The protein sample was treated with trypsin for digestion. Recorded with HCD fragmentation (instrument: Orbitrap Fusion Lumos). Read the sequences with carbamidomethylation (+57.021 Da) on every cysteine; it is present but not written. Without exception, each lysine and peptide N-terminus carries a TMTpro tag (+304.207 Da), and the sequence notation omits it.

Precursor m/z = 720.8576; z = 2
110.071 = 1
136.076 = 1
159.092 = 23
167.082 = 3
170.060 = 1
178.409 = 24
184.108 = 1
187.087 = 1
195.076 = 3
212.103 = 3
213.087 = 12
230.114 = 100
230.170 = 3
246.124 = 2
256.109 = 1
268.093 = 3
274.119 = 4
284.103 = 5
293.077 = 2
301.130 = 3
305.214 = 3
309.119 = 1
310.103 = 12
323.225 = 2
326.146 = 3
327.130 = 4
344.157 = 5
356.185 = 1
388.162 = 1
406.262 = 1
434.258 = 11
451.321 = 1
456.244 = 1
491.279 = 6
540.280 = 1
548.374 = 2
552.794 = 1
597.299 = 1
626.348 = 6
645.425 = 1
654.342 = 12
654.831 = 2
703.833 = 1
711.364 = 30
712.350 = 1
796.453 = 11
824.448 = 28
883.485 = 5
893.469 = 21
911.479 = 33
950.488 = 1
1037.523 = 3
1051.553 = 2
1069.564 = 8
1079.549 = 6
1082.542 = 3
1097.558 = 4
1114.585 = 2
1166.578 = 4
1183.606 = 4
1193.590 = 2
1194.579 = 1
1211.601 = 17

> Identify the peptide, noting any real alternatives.
1) EGYGLSWNPN (near certain)

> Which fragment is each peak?
230.114 y2; 344.157 y3; 434.258 b1; 491.279 b2; 654.342 b3; 711.364 b4; 824.448 b5; 911.479 b6; 1097.558 b7; 1211.601 b8; 212.103 y2-H2O; 213.087 y2-NH3; 326.146 y3-H2O; 327.130 y3-NH3; 893.469 b6-H2O; 1079.549 b7-H2O; 1193.590 b8-H2O; 1194.579 b8-NH3; 406.262 a1; 626.348 a3; 796.453 a5; 883.485 a6; 1069.564 a7; 1183.606 a8; 712.350 prec-NH3++; 246.124 int SW-CO; 256.109 int SW-H2O; 274.119 int SW; 301.130 int WN; 388.162 int SWN; 136.076 Y immonium; 159.092 W immonium; 305.214 whole tag

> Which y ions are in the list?
y2 and y3.

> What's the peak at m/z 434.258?
It is b1 at m/z 434.258: the first residue (E), charge 1+.

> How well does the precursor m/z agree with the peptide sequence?
Computed m/z 720.8576, giving 0.0 ppm error.

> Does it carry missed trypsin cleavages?
None present.